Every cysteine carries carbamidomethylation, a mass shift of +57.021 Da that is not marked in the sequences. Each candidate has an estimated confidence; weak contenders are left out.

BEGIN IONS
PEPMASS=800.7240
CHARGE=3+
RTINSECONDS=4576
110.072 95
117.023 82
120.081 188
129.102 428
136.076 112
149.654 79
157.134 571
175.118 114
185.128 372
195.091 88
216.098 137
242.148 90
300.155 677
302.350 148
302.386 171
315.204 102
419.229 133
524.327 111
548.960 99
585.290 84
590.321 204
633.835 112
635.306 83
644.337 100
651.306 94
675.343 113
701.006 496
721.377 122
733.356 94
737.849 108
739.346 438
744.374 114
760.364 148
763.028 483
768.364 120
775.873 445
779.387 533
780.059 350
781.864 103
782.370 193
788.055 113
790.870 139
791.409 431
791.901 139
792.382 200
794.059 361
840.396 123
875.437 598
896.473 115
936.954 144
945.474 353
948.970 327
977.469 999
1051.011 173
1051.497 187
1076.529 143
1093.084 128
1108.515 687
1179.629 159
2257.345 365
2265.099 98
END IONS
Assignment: LADFGFAQHM[+15.9949]SPWDEKHVLR - confident, 99%
Chemical formula: C109H158N30O30S
Monoisotopic mass: 2399.1481 Da
Precursor mass error: +0.9 ppm
Protein match: Serine/threonine-protein kinase ULK3 (ULK3, Q6PHR2)
Location: 155-174
Identified fragments: 977.469 y16++, 1108.515 y18++, 300.155 b3, 875.437 y14++, 157.134 a2, 779.387 precursor-CH4SO+++, 701.006 y17+++, 763.028 y19+++, 775.873 y12++, 739.346 y18+++, 185.128 b2, 945.474 y16-CH4SO++, 948.970 y15++, 590.321 y9++, 120.081 imm. F, 1051.011 y17++, 1179.629 y9, 175.118 y1, 633.835 y10++, 524.327 y4, 110.072 imm. H, 651.306 b6

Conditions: Species of origin: Homo sapiens. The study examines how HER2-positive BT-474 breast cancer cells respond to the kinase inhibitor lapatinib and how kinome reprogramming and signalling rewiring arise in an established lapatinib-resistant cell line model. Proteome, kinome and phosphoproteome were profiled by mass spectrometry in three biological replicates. Conditions of this sample: material: cultured breast cancer cells. enzyme=trypsin. Fragmented by HCD.